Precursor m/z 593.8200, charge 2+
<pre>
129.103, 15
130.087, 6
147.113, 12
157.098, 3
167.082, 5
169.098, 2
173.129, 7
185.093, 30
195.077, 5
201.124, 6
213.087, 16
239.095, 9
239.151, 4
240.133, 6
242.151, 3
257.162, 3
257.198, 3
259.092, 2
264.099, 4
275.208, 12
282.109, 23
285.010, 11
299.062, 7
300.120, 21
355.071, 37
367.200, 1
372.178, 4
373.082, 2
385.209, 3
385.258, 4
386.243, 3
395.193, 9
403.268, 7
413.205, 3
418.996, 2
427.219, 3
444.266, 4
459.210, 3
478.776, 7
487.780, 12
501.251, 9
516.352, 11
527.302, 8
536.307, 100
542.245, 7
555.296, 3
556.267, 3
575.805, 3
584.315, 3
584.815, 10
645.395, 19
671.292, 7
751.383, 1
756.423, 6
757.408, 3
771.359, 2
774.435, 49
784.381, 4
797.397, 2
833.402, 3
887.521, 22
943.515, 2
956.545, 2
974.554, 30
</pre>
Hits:
  DPSLEEIQKK [high, 99%]
Modified residues: none
Elemental formula: C51H87N13O19
Share of listed intensity explained: 81%
Bonds covered: 9 of 9
Source protein: Stathmin-4 (STMN4, Q9H169)
Position in protein: 88-97
Protein's organism: Homo sapiens
Observed mass: 1185.625 Da
Peak assignments:
- y1-H2O, 129.103
- y1-NH3, 130.087
- y1, 147.113
- internal SL-CO, 173.129
- a2, 185.093
- b2-H2O, 195.077
- internal SL, 201.124
- b2, 213.087
- internal IQ, 242.151
- internal QK, 257.162
- y2-H2O, 257.198
- internal EE, 259.092
- y2, 275.208
- b3-H2O, 282.109
- b3, 300.120
- internal LEE, 372.178
- a4, 385.209
- y3-H2O, 385.258
- y3-NH3, 386.243
- b4-H2O, 395.193
- y3, 403.268
- b4, 413.205
- internal PSLE, 427.219
- y7++, 444.266
- internal SLEE, 459.210
- y8-H2O++, 478.776
- y8++, 487.780
- y4, 516.352
- y9-H2O++, 527.302
- y9++, 536.307
- b5, 542.245
- internal PSLEE, 556.267
- parent-H2O++, 584.815
- y5, 645.395
- b6, 671.292
- y6-H2O, 756.423
- y6-NH3, 757.408
- y6, 774.435
- b7, 784.381
- y7, 887.521
- y8-H2O, 956.545
- y8, 974.554

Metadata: Material from Homo sapiens was analysed. Protease used: trypsin. Fragmentation = HCD.